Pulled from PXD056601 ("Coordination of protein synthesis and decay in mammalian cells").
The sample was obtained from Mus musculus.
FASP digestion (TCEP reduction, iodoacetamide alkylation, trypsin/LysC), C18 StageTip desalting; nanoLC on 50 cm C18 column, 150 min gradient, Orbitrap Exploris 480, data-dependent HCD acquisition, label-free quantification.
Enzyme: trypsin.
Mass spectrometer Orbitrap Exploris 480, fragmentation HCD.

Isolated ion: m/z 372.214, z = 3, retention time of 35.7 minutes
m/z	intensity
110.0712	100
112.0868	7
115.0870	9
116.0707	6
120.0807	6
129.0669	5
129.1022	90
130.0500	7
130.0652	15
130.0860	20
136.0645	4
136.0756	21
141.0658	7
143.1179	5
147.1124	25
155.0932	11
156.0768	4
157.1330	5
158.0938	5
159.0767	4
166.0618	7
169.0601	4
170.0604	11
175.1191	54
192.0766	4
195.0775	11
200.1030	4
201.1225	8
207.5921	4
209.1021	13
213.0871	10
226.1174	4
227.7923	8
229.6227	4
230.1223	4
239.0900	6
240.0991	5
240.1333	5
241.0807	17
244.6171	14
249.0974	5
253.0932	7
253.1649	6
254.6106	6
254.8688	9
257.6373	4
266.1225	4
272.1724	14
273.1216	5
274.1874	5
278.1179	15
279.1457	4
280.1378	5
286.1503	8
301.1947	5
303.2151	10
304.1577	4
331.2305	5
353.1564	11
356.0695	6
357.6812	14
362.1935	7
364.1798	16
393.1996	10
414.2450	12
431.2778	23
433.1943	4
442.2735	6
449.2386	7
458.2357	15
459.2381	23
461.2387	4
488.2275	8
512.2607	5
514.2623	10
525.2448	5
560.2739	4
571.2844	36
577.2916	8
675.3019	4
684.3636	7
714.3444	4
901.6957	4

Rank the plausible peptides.
LREDGIQKR
Certainty: 98%
Other contenders: none found

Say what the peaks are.
mz,ion
112.0868,Imm-R-17
158.0938,y1-17
175.1191,y1
253.1649,b2-17
257.6373,b4^2
286.1503,b5^2
301.1947,y5^2
303.2151,y2
414.2450,y3-17
431.2778,y3
514.2623,b4
571.2844,b5
684.3636,b6